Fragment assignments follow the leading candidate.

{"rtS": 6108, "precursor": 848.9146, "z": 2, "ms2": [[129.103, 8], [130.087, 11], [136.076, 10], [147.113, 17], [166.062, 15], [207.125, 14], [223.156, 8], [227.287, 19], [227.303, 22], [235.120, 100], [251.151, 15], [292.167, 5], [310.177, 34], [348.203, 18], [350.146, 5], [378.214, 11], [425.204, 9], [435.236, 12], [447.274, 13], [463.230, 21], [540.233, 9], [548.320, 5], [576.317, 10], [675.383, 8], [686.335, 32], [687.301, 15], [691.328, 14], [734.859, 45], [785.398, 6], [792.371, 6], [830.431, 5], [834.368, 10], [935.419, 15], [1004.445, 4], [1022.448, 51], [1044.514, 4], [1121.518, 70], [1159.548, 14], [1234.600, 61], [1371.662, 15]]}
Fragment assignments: 147.113: y1; 310.177: y2; 425.204: y3; 540.233: y4; 687.301: y5; 834.368: y6; 935.419: y7; 1022.448: y8; 1121.518: y9; 1234.600: y10; 1371.662: y11; 686.335: y11 2+; 734.859: y12 2+; 792.371: y13 2+; 463.230: b4; 576.317: b5; 675.383: b6; 129.103: y1-H2O; 130.087: y1-NH3; 292.167: y2-H2O; 1004.445: y8-H2O; 435.236: a4; 548.320: a5; 207.125: internal-PH-CO; 223.156: internal-HL-CO; 235.120: internal-PH; 251.151: internal-HL; 348.203: internal-PHL; 350.146: internal-DPH; 447.274: internal-PHLV; 136.076: imm. Y
Best candidate: IDPHLVSTFFDDYK
Confidence in the match: almost certain
Other candidates: none
Error: +0.1 ppm; Intensity explained: 85%; Termini: one end was not made by the enzyme; Residues the ladder does not order: none

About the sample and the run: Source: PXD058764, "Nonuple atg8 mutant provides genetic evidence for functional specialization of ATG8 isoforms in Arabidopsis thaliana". Organism: Arabidopsis thaliana. Recorded for this sample: strain: Col-0; material: seedlings, 7-day-old; extract: streptavidin pull-down of biotinylated proteins, on-bead trypsin digest. Protease for the digest: trypsin. Instrument: Orbitrap Exploris 480; fragmentation: HCD.